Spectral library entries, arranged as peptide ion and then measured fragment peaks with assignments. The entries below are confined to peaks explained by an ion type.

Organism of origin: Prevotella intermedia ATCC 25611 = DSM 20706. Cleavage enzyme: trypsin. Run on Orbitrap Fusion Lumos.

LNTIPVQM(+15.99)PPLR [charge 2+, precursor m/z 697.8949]
1167.659 | 4 [y10]
1103.656 | 4 [y10-CH4SO]
1002.613 | 4 [y9-CH4SO]
953.523 | 96 [y8]
889.525 | 100 [y8-CH4SO]
757.402 | 8 [y6]
629.343 | 4 [y5]
565.341 | 3 [y5-CH4SO]
482.309 | 7 [y4]
477.266 | 15 [y8++]
465.282 | 5 [y4-NH3]
424.255 | 9 [b4-H2O]
329.182 | 50 [b3]
325.188 | 3 [int. PVQ]
312.156 | 3 [b3-NH3]
311.171 | 54 [b3-H2O]
301.186 | 4 [a3]
228.134 | 32 [b2]
211.107 | 4 [b2-NH3]
200.139 | 5 [a2]
175.118 | 14 [y1]
101.070 | 8 [imm Q]
P(correct): 0.99

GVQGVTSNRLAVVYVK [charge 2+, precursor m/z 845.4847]
1543.854 | 17 [b15]
1516.862 | 22 [y14-H2O M+1]
1515.857 | 21 [y14-H2O]
1445.788 | 38 [b14 M+1]
1444.785 | 36 [b14]
1416.794 | 24 [a14]
1405.811 | 21 [y13]
1348.790 | 7 [y12]
1281.724 | 63 [b13]
1253.729 | 33 [a13]
1249.722 | 28 [y11]
1182.656 | 51 [b12]
1154.659 | 25 [a12]
1083.588 | 30 [b11]
881.459 | 11 [b9-H2O]
836.977 | 9 [parent-NH3++]
767.940 | 11 [y14++ M+1]
767.443 | 10 [y14++]
641.868 | 11 [b13++ M+1]
641.368 | 11 [b13++]
592.334 | 30 [b12++ M+1]
591.832 | 26 [b12++]
542.298 | 30 [b6]
533.786 | 8 [b11-NH3++]
508.313 | 20 [y4]
441.246 | 10 [b5]
413.252 | 9 [a5]
409.244 | 50 [y3]
342.177 | 21 [b4]
285.156 | 20 [b3]
258.145 | 10 [int. GVT]
257.161 | 9 [a3]
246.181 | 57 [y2]
228.170 | 7 [y2-H2O]
157.097 | 18 [b2]
147.113 | 76 [y1]
136.075 | 50 [imm Y]
130.086 | 30 [y1-NH3]
129.102 | 100 [a2]
101.071 | 27 [imm Q]
P(correct): 0.99

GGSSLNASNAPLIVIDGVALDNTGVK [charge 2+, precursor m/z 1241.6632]
1896.046 | 4 [y19]
1809.008 | 5 [y18]
1694.971 | 6 [y17]
1623.930 | 58 [y16]
1605.918 | 7 [y16-H2O]
1526.878 | 5 [y15]
1413.792 | 13 [y14]
1300.710 | 46 [y13]
1282.696 | 5 [y13-H2O]
1281.686 | 4 [b14]
1201.640 | 52 [y12]
1183.633 | 6 [y12-H2O]
1088.557 | 96 [y11]
1071.537 | 10 [y11-NH3]
1070.546 | 8 [y11-H2O]
1069.530 | 4 [b12]
973.530 | 100 [y10]
955.516 | 5 [y10-H2O]
916.508 | 10 [y9]
859.389 | 21 [b10]
842.364 | 21 [b10-NH3]
841.380 | 8 [b10-H2O]
817.441 | 34 [y8]
800.417 | 3 [y8-NH3]
771.326 | 3 [b9-NH3]
746.403 | 17 [y7]
656.299 | 4 [b8-H2O]
633.320 | 21 [y6]
587.279 | 10 [b7]
570.251 | 10 [b7-NH3]
569.266 | 5 [b7-H2O]
536.381 | 5 [int. PLIVI]
518.292 | 27 [y5]
499.214 | 10 [b6-NH3]
498.231 | 4 [b6-H2O]
423.296 | 17 [int. PLIV]
414.201 | 4 [int. ALDN]
404.250 | 10 [y4]
399.223 | 4 [int. VALD]
384.188 | 7 [b5-H2O]
344.156 | 4 [int. ASNA]
343.161 | 5 [int. LDN]
324.227 | 13 [int. PLI]
315.165 | 6 [int. SLN]
303.202 | 8 [y3]
273.119 | 9 [int. NAS]
271.103 | 6 [b4-H2O]
228.133 | 4 [int. LN]
211.143 | 10 [int. PL]
201.123 | 4 [int. SL]
186.087 | 6 [int. NA]
183.148 | 4 [int. PL-CO]
147.112 | 7 [y1]
129.102 | 9 [y1-H2O]
P(correct): 0.99

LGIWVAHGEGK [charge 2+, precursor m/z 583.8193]
883.443 | 33 [y8]
697.364 | 30 [y7]
598.295 | 25 [y6]
527.262 | 13 [y5]
442.225 | 7 [y8++]
390.198 | 8 [y4]
204.134 | 13 [y2]
186.124 | 6 [y2-H2O]
171.113 | 16 [b2]
159.092 | 20 [imm W]
147.113 | 40 [y1]
143.117 | 8 [a2]
130.086 | 18 [y1-NH3]
129.102 | 100 [y1-H2O]
110.071 | 28 [imm H]
102.055 | 15 [imm E]
86.096 | 61 [imm L/I]
84.080 | 41 [imm K-NH3]
84.044 | 7 [imm E-H2O]
P(correct): 0.99

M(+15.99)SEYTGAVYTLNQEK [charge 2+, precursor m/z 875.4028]
1602.761 | 3 [y14]
1515.726 | 7 [y13]
1386.687 | 21 [y12]
1369.672 | 3 [y12-NH3]
1223.625 | 42 [y11]
1206.602 | 6 [y11-NH3]
1205.612 | 4 [y11-H2O]
1122.576 | 50 [y10]
1105.552 | 6 [y10-NH3]
1065.556 | 15 [y9]
994.519 | 33 [y8]
977.491 | 4 [y8-NH3]
895.451 | 69 [y7]
878.425 | 8 [y7-NH3]
877.439 | 6 [y7-H2O]
837.343 | 3 [b8-H2O]
756.287 | 4 [b7]
738.276 | 5 [b7-H2O]
732.388 | 44 [y6]
715.363 | 6 [y6-NH3]
714.374 | 3 [y6-H2O]
692.289 | 4 [b7-CH4SO]
631.340 | 31 [y5]
614.314 | 6 [y5-NH3]
527.181 | 8 [b4]
518.257 | 51 [y4]
509.171 | 5 [b4-H2O]
501.230 | 17 [y4-NH3]
499.186 | 6 [a4]
492.245 | 13 [int. YTLN]
463.182 | 8 [b4-CH4SO]
404.214 | 12 [y3]
393.177 | 4 [int. YTGA]
387.187 | 14 [y3-NH3]
386.203 | 11 [y3-H2O]
380.145 | 6 [int. SEY]
372.151 | 7 [int. NQE]
364.186 | 4 [int. VYT]
364.117 | 95 [b3]
362.135 | 7 [int. SEY-H2O]
356.192 | 3 [int. LNQ]
346.176 | 4 [int. VYT-H2O]
346.106 | 17 [b3-H2O]
329.181 | 10 [int. TLN]
300.119 | 21 [b3-CH4SO]
293.113 | 4 [int. EY]
276.155 | 8 [y2]
265.118 | 14 [int. YT]
258.145 | 7 [y2-H2O]
258.108 | 3 [int. QE]
247.107 | 7 [int. YT-H2O]
243.108 | 9 [int. NQ]
237.123 | 4 [int. YT-CO]
235.074 | 100 [b2]
230.113 | 7 [int. TGA]
228.134 | 6 [int. LN]
217.082 | 5 [int. SE]
217.064 | 15 [b2-H2O]
207.079 | 20 [a2]
171.076 | 19 [b2-CH4SO]
147.112 | 6 [y1]
136.075 | 18 [imm Y]
129.102 | 6 [y1-H2O]
102.054 | 4 [imm E]
P(correct): 0.99